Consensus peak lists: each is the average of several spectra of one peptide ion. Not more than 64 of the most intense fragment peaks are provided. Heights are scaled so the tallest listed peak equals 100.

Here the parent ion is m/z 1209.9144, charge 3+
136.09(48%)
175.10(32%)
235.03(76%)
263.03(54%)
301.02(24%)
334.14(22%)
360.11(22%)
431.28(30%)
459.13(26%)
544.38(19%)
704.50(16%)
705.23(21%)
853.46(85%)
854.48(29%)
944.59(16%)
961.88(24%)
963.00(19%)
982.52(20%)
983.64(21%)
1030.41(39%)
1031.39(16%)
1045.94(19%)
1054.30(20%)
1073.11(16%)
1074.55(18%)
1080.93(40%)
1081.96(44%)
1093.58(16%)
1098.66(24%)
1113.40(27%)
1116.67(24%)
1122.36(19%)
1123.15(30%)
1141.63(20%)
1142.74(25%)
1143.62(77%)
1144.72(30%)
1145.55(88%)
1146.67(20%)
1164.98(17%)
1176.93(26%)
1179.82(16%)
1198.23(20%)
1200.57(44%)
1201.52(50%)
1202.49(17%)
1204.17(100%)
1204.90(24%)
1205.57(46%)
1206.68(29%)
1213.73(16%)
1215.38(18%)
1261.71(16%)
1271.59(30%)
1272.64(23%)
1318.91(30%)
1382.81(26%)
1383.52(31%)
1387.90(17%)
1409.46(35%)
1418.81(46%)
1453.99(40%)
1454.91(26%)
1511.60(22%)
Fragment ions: 853.46 y8, 235.03 a2, 263.03 b2, 136.09 immonium Y, 1205.57 b22-H2O++, 1418.81 y25++, 1200.57 y11, 1453.99 y26++, 1080.93 y19++, 1030.41 y18++, 175.10 y1, 1383.52 y24++, 1271.59 y12, 431.28 y4, 1318.91 y23++, 854.48 y8 isotope, 1176.93 y32+++, 961.88 y17++, 1272.64 y12 isotope, 334.14 b3, 360.11 y3, 1511.60 y27++, 982.52 y9, 544.38 y5, 1387.90 b25++, 1261.71 y22++
Candidates, best first:
- VYASANDAAENN[+0.9840]FVTHWLNTHASMEPIVIAANR 0.90
- VYASANDAAEN[+0.9840]NFVTHWLNTHASMEPIVIAANR 0.10
These differ only in where the modification sits.
Mods: deamidation on N12 | Monoisotopic mass: 3626.7212 Da | Explained intensity: 46%

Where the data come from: The sample under study is from Zea mays. These are HCD spectra. Fragment tolerance: 0.5 m/z.